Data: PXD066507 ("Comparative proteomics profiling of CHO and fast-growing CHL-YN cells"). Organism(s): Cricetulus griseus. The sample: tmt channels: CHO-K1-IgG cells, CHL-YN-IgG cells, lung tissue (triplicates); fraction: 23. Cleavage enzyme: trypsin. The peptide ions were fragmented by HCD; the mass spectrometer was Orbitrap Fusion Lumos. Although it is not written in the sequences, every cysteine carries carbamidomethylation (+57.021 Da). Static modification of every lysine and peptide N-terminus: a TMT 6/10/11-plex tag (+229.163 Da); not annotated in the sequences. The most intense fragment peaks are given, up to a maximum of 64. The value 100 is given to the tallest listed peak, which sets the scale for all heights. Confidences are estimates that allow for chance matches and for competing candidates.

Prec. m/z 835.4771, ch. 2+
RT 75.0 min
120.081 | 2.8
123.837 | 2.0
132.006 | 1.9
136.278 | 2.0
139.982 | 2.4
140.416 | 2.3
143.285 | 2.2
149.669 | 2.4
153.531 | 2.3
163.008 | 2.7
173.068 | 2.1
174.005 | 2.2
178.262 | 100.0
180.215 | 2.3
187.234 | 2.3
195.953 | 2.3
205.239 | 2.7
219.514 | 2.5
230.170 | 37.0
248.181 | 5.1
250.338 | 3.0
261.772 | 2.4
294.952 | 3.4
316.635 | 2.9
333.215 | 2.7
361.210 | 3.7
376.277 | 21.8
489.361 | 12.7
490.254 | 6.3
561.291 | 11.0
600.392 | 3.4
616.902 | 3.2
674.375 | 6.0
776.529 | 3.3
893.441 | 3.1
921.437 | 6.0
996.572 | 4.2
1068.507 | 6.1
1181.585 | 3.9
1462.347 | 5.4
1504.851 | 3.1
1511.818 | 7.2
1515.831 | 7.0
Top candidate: MEALSCFLIK
Assignment confidence: 0.99
Modifications: only the fixed ones
Molecular formula: C70[13C]8H130N14[15N]2O19S2
Calculated mass: 1668.9349 Da
Mass error: +2.9 ppm
Explained intensity: 41%
Bonds covered: 8 of 9
Measured neutral mass: 1668.940 Da
Order not shown by the fragments: S5-C6
Assignments: Imm-F at 120.081 | whole tag at 230.170 | a1 at 333.215 | b1 at 361.210 | y1 at 376.277 | y2 at 489.361 | b2 at 490.254 | b3 at 561.291 | b4 at 674.375 | a6 at 893.441 | b6 at 921.437 | y6 at 996.572 | b7 at 1068.507 | b8 at 1181.585